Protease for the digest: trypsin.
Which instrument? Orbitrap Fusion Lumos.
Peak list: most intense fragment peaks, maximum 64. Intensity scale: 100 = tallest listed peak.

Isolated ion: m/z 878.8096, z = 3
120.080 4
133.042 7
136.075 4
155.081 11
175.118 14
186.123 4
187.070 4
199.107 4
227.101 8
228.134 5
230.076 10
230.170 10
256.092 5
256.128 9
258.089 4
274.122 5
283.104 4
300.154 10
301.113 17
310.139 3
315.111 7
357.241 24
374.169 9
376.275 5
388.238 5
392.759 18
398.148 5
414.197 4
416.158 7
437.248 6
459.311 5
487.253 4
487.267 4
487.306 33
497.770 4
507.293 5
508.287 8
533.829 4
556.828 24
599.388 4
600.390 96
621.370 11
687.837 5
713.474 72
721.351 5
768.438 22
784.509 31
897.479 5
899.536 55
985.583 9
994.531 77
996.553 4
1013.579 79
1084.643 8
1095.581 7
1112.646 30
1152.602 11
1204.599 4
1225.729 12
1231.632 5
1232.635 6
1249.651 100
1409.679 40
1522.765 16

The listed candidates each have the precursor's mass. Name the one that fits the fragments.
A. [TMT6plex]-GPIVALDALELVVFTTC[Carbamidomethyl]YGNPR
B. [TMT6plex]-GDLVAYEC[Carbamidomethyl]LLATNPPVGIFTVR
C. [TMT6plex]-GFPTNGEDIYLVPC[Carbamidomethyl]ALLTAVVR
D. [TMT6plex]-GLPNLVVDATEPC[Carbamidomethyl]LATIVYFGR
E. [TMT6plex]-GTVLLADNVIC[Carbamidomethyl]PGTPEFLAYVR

Candidate E.

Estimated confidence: 99%
Fragment ions: y11 1249.651; b4 600.390; b8 1013.579; y8 994.531; b5 713.474; b7 899.536; y12 1409.679; b3 487.306; b6 784.509; b9 1112.646; y6 768.438; ADN internal 301.113; y13 1522.765; y1 175.118; b10 1225.729; PG internal 155.081; y10 1152.602; y5 621.370; DN internal 230.076; intact tag 230.170; LAD internal 300.154; a8 985.583; PGT internal 256.128; PEF internal 374.169; y4 508.287; PE internal 227.101; C[Carbamidomethyl]PGT internal 416.158; imm(C(cam)) 133.042; y9 1095.581; C[Carbamidomethyl]PG internal 315.111; y3 437.248; y11-NH3 1232.635; IC[Carbamidomethyl] internal 274.122; a3 459.311; b2 388.238; y11-H2O 1231.632; y7 897.479; PEFLAY internal 721.351; b8-NH3 996.553; imm(F) 120.080; LADN internal 414.197; y8^2+ 497.770; C[Carbamidomethyl]P internal 258.089; AD internal 187.070; PEFL internal 487.253; imm(Y) 136.075; TP internal 199.107